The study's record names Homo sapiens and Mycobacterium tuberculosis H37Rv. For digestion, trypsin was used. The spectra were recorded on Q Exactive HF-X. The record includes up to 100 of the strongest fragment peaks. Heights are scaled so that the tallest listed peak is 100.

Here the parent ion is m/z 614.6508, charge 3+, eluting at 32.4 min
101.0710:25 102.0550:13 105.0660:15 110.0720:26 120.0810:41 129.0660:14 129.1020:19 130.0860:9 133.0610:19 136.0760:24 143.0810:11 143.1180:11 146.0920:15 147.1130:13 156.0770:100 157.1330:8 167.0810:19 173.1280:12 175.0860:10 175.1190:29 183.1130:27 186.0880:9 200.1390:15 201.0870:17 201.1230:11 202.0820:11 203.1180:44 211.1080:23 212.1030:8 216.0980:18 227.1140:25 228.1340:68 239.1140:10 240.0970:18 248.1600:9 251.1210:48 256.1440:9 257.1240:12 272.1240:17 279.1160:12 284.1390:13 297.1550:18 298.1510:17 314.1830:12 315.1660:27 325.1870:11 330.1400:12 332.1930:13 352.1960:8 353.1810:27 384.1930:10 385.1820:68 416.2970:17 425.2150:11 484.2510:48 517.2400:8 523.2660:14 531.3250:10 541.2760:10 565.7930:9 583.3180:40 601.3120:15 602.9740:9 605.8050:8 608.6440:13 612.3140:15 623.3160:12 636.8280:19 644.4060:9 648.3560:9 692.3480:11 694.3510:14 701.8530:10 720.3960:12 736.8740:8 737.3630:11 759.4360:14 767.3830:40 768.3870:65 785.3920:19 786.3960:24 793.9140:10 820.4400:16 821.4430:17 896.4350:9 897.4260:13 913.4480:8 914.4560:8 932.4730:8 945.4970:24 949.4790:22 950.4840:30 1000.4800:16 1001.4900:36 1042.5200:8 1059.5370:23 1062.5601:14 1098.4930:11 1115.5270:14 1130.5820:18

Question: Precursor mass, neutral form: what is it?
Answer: First m/z − 1.00728, then × 3: 1840.931 Da.

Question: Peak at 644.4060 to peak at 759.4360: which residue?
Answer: For a gap of 115.0300, the match is aspartate (D), with residue mass 115.0269.

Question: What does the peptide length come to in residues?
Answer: 17 residues long.

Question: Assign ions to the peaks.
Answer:
  101.0710 a1
  102.0550 imm(E)
  175.1190 y1
  200.1390 y3-NH3^2
  239.1140 b2-H2O
  240.0970 b2-NH3
  257.1240 b2
  272.1240 internal-AEA
  352.1960 b3-H2O
  353.1810 b3-NH3
  416.2970 y3
  531.3250 y4
  565.7930 y10^2
  601.3120 y11^2
  608.6440 p-H2O^3
  623.3160 b6-H2O
  636.8280 y12^2
  644.4060 y5
  692.3480 y13-H2O^2
  694.3510 b7-H2O
  736.8740 y14^2
  759.4360 y6
  945.4970 y8
  1042.5200 y9-NH3
  1059.5370 y9
  1130.5820 y10

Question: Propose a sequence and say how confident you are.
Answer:
1. QQLAEAAANGEDIDKLR (high)